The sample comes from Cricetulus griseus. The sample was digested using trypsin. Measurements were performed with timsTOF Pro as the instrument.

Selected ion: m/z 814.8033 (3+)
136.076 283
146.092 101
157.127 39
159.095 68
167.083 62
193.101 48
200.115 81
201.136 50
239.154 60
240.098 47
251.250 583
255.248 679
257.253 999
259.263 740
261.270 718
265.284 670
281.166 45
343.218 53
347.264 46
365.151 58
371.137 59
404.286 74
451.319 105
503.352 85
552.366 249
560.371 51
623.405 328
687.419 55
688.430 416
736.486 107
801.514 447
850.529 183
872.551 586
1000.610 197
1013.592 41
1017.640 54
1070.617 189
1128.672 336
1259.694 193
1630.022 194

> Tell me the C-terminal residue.
K, that is, lysine.

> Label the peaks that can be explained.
[(451.319, "y_1 +K(tmtpro)"), (552.366, "y_2 +T"), (623.405, "y_3 +A"), (736.486, "y_4 +L"), (850.529, "y_5 +N"), (1013.592, "y_6 +Y"), (1070.617, "y_7 +G"), (404.286, "b_1 +(tmtpro)-V"), (503.352, "b_2 +V"), (560.371, "b_3 +G"), (688.430, "b_4 +Q"), (801.514, "b_5 +L"), (872.551, "b_6 +A"), (1000.610, "b_7 +Q"), (1128.672, "b_8 +Q"), (136.076, "imm. Y")]

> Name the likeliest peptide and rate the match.
* (tmtpro)-VVGQLAQQMIGYNLATK(tmtpro) 0.99

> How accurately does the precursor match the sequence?
Calculation gives m/z 814.8060, hence an error of -3.3 ppm.

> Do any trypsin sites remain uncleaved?
Count: 0.

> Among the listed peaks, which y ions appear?
y1, y2, y3, y4, y5, y6 and y7.